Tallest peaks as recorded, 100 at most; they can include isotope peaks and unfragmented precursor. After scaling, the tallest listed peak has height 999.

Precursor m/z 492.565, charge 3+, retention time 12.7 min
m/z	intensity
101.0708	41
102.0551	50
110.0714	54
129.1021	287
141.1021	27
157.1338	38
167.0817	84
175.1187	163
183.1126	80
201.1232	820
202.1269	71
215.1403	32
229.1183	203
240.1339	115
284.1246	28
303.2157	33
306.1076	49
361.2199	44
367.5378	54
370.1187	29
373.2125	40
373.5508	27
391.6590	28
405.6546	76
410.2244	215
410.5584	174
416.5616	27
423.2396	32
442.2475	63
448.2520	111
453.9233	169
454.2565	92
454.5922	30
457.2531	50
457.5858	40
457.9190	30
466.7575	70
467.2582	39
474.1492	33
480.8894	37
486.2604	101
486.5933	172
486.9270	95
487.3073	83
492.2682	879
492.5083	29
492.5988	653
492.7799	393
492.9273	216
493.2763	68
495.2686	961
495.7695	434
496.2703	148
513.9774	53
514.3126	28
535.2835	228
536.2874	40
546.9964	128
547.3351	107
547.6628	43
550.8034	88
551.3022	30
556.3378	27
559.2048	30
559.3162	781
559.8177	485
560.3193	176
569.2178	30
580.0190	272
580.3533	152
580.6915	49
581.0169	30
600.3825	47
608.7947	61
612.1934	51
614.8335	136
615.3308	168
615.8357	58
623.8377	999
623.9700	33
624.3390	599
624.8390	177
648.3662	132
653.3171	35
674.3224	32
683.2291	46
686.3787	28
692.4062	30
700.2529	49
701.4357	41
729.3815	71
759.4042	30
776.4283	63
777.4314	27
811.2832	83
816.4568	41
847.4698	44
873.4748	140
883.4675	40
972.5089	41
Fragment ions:
101.0708: a(1)+
102.0551: Imm-E
110.0714: Imm-H
175.1187: y(1)+
306.1076: b(5)-H2O++
361.2199: y(3)+
405.6546: b(7)-H2O++
448.2520: y(4)+
474.1492: b(4)-H2O+
535.2835: y(5)+
536.2874: y(5)+ isotope
608.7947: y(11)++
612.1934: b(5)-NH3+
648.3662: y(6)+
674.3224: y(12)++
683.2291: b(6)-NH3+
700.2529: b(6)+
759.4042: y(7)-NH3+
776.4283: y(7)+
777.4314: y(7)+ isotope
811.2832: b(7)-NH3+
847.4698: y(8)+
Suggested sequence: QMCEHAQLSSSVR
Confidence: 0.99
PTMs: none | Elemental formula: C58H98N20O21S2 | Calculated monoisotopic mass: 1474.6657 Da | Explained intensity: 11% | Backbone bonds with an ion: 9 of 12 | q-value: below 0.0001 | Precursor neutral mass: 1474.673 Da

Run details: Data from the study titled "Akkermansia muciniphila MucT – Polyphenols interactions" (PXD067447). The biological material was derived from Akkermansia muciniphila ATCC BAA-835. Sample details: strain: MucT (ATCC BAA-835); material: cells; medium: basal medium; treatment: vehicle control; time: 12 h. The protease here was trypsin. Fragment spectra were generated by HCD and measured on Orbitrap Exploris 480.